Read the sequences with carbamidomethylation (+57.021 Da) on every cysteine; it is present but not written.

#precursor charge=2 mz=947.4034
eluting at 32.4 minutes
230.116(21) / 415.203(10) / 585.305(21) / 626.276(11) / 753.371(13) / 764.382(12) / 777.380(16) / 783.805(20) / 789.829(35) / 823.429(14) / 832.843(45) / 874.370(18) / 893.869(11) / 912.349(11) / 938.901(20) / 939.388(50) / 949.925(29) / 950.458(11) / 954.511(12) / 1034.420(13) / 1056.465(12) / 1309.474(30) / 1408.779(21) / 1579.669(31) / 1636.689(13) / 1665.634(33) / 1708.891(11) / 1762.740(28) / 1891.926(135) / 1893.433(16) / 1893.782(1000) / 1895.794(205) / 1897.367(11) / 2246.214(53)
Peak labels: y2 +PN at 230.116, y5 +HCV at 626.276, y8 +CFT at 1034.420, y10 +CD at 1309.474, y13^2+ +VGL at 789.829, b3 +WEV at 415.203, b5 +GL at 585.305, b13^2+ at 832.843, precursor at 1893.782
Potential peptides: {"WEVGLCDCFTHCVPN": "80%"}
Neutral mass: 1892.792 Da

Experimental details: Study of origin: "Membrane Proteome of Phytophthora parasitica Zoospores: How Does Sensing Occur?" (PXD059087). Sample: Phytophthora nicotianae. Sample details: material: zoospore flagella membrane fraction; time: zoospore stage; medium: V8 liquid medium, then 2% water agar for 7 days, zoospores released in water; extract: membrane-enriched (Mem-PER), SDS-PAGE gel band in-gel tryptic digest. The peptides come from proteins digested with trypsin. MS instrument: timsTOF Pro.